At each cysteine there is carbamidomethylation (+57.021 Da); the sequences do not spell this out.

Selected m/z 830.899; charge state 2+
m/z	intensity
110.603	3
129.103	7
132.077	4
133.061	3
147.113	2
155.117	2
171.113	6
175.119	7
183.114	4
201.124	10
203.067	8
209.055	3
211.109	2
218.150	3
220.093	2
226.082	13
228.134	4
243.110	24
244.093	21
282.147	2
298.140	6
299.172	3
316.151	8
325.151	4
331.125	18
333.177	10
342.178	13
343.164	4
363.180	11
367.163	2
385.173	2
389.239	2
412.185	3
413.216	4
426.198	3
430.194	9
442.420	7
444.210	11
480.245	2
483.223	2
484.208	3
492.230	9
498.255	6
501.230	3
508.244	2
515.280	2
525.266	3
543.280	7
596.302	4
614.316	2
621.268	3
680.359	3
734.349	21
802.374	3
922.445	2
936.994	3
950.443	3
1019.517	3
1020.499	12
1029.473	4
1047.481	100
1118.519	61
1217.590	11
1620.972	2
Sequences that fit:
1. LSDQVAPTDIEEGMR, probability 0.99
Mods: none
Chemical formula: C68H113N19O27S
Calculated monoisotopic mass: 1659.7774 Da
Share of listed intensity explained: 69%
Bonds covered: 10 of 14
From protein: 26S proteasome regulatory subunit 7 (PSMC2, P35998)
Location: 125-139
Precursor neutral mass: 1659.783 Da
Order not fixed by the main ion series: L1-S2, P7-D9, G13-M14
Peak annotations: int(VA) = 171.113, y1 = 175.119, b2-H2O = 183.114, b2 = 201.124, int(SD) = 203.067, int(QV) = 228.134, int(DQ) = 244.093, b3-H2O = 298.140, int(QVA) = 299.172, b3 = 316.151, int(SDQ) = 331.125, int(DQV) = 343.164, y3 = 363.180, int(APTD) = 385.173, b4-H2O = 426.198, int(SDQV) = 430.194, b4 = 444.210, y4 = 492.230, a5 = 515.280, b5-H2O = 525.266, b5 = 543.280, b6-H2O = 596.302, b6 = 614.316, y5 = 621.268, y6 = 734.349, y9-H2O = 1029.473, y9 = 1047.481, y10 = 1118.519, y11 = 1217.590

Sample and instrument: The sample was sourced from Homo sapiens. Precursor fragmentation: HCD.